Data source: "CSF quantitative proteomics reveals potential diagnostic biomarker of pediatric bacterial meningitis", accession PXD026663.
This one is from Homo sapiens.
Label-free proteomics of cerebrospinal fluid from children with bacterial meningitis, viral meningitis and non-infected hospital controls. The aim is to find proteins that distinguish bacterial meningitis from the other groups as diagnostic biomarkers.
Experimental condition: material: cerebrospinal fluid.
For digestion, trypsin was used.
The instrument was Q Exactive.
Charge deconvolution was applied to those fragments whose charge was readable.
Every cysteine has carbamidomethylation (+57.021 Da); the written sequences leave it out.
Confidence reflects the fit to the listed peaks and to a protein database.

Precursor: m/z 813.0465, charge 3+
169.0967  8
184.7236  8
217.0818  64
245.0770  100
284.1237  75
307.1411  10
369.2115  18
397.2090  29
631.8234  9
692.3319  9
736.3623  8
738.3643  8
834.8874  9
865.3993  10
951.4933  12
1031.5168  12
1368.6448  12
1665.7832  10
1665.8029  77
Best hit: DEMPADLPSLAADFVESKDVCK (90%)
Mods: only the fixed ones; Chemical formula: C104H165N25O38S2; Monoisotopic mass: 2436.1189 Da; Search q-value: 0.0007; Species: Homo sapiens
Peak identities: {"245.0770": "b2", "1665.8029": "y15", "284.1237": "int. PAD", "217.0818": "a2", "397.2090": "int. PADL", "369.2115": "int. PSLA", "1031.5168": "y19++", "1368.6448": "y12", "307.1411": "y2", "865.3993": "y7", "169.0967": "int. PA", "736.3623": "y6"}